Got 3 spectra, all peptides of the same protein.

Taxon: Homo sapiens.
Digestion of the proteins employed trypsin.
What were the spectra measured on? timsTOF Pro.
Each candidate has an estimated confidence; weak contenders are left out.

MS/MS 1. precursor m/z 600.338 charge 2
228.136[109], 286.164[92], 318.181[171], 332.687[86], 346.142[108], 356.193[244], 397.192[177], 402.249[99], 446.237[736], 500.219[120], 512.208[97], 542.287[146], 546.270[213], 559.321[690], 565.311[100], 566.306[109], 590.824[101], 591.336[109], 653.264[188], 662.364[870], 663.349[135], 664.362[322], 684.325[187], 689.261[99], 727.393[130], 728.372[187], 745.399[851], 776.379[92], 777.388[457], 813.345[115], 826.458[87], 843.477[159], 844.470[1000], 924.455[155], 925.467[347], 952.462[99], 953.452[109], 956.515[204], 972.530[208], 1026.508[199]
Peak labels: 318.181 = y3, 446.237 = y5, 559.321 = y6, 745.399 = y7, 844.470 = y8, 972.530 = y9, 228.136 = b3, 356.193 = b4, 542.287 = y6-NH3, 728.372 = y7-NH3, 591.336 = precursor-H2O(2+)
Assignment: AGVQVWLGANGK - 99%

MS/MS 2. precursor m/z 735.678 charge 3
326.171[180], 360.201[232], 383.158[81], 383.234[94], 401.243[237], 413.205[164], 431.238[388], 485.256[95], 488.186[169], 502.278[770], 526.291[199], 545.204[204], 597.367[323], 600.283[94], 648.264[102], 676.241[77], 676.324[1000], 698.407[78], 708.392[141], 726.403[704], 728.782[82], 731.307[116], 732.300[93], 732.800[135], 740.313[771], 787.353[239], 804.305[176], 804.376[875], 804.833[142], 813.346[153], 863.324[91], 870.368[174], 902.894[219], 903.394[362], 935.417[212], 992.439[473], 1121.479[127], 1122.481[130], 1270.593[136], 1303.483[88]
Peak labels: 360.201 = y3, 431.238 = y4, 502.278 = y5, 676.324 = y6, 804.376 = y7, 935.417 = y8, 992.439 = y9, 1121.479 = y10, 648.264 = y11(2+), 740.313 = y13(2+), 804.833 = y14(2+), 902.894 = y16(2+), 401.243 = b4, 597.367 = b6, 726.403 = b7, 1270.593 = b12, 485.256 = y5-NH3, 787.353 = y7-NH3, 731.307 = y13-H2O(2+), 383.234 = b4-H2O, 708.392 = b7-H2O, 698.407 = a7, 326.171 = int PVE, 413.205 = int SPVE, 545.204 = int PSC[Propionamide]EG, 676.241 = int PSC[Propionamide]EGM, 903.394 = y16(2+) M+1, 1122.481 = y10 M+1
Assignment: TVLSPVEPSC[Propionamide]EGMQC[Propionamide]AAGQR - 99%

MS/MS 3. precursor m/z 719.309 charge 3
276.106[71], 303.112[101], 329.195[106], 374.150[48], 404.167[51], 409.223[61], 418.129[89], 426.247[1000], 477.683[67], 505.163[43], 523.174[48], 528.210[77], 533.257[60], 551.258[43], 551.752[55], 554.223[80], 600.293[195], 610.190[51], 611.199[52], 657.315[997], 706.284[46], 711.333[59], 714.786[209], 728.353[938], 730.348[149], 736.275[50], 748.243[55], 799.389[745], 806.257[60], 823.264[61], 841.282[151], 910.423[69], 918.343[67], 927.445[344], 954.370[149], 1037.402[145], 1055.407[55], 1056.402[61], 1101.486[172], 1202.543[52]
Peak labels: 329.195 = y3, 426.247 = y4, 600.293 = y5, 657.315 = y6, 728.353 = y7, 799.389 = y8, 927.445 = y9, 1101.486 = y10, 551.258 = y10(2+), 1202.543 = y11, 730.348 = y14(2+), 523.174 = b4, 610.190 = b5, 841.282 = b8, 954.370 = b9, 1055.407 = b10, 409.223 = y4-NH3, 711.333 = y7-NH3, 910.423 = y9-NH3, 418.129 = b3-H2O, 505.163 = b4-H2O, 823.264 = b8-H2O, 1037.402 = b10-H2O, 303.112 = int C[Propionamide]Q, 374.150 = int C[Propionamide]QA, 1056.402 = b10 M+1
Assignment: C[Propionamide]SC[Propionamide]SSSSGLTC[Propionamide]QAAGC[Propionamide]PPGR - 99%

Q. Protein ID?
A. IgGFc-binding protein (FCGBP, Q9Y6R7).